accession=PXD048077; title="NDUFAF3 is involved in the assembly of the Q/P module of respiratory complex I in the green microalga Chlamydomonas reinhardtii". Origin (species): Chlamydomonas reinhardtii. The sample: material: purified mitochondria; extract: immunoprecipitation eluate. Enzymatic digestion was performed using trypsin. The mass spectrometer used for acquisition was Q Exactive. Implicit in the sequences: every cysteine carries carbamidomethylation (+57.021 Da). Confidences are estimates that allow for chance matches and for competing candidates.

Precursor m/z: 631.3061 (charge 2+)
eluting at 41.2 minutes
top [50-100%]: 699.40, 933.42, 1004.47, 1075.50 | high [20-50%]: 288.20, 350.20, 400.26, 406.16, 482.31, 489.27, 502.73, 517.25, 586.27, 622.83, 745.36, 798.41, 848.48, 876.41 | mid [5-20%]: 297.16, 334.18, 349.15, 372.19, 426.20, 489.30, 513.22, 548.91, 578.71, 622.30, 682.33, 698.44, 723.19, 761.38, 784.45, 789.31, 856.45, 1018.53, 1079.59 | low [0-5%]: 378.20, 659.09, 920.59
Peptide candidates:
1. SVAAGMNPMDLR [99%]
Elemental formula: C51H88N16O17S2
Monoisotopic mass: 1260.5955 Da
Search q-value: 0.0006
Ion assignments: 288.20 is y(2), 745.36 is y(6), 876.41 is y(7), 933.42 is y(8), 1004.47 is y(9), 502.73 is y(9)++, 1075.50 is y(10), 517.25 is b(6), 622.30 is p-H2O++